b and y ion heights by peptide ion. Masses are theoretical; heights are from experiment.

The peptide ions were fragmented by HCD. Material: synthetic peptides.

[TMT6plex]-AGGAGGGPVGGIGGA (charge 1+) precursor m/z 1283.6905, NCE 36
	204.098:5 = y3
	301.207:30 = b1
	358.229:18 = b2
	415.250:36 = b3
	431.225:6 = y6
	486.287:42 = b4
	543.309:36 = b5
	600.330:47 = b6
	627.346:9 = y8
	657.352:100 = b7
	684.367:4 = y9
	754.405:18 = b8
	853.473:44 = b9
	910.494:37 = b10
	967.516:59 = b11
	1080.600:14 = b12
	1137.621:9 = b13
	1194.643:6 = b14

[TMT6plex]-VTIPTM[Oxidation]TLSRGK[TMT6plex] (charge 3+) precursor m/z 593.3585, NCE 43
	295.203:16 = y3++
	329.239:67 = b1
	338.719:5 = y4++
	376.276:19 = y1
	395.261:46 = y5++
	430.286:100 = b2
	433.297:59 = y2
	445.785:12 = y6++
	519.302:1 = y7++
	543.370:87 = b3
	589.398:1 = y3
	618.353:3 = y9++
	676.430:2 = y4
	725.418:2 = y11++
	741.471:11 = b5
	890.562:3 = y6
	1402.793:4 = b11

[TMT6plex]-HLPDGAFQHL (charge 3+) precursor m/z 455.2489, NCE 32
	132.102:1 = y1
	184.118:6 = b1++
	240.660:2 = b2++
	269.161:31 = y2
	289.187:1 = b3++
	346.700:5 = b4++
	367.229:100 = b1
	375.211:9 = b5++
	397.219:5 = y3
	410.729:10 = b6++
	442.717:9 = y8++
	480.313:53 = b2
	484.264:2 = b7++
	544.288:5 = y4
	615.325:2 = y5
	672.346:9 = y6
	692.393:2 = b4
	749.414:2 = b5
	787.373:9 = y7
	820.451:5 = b6
	884.426:3 = y8
	967.520:2 = b7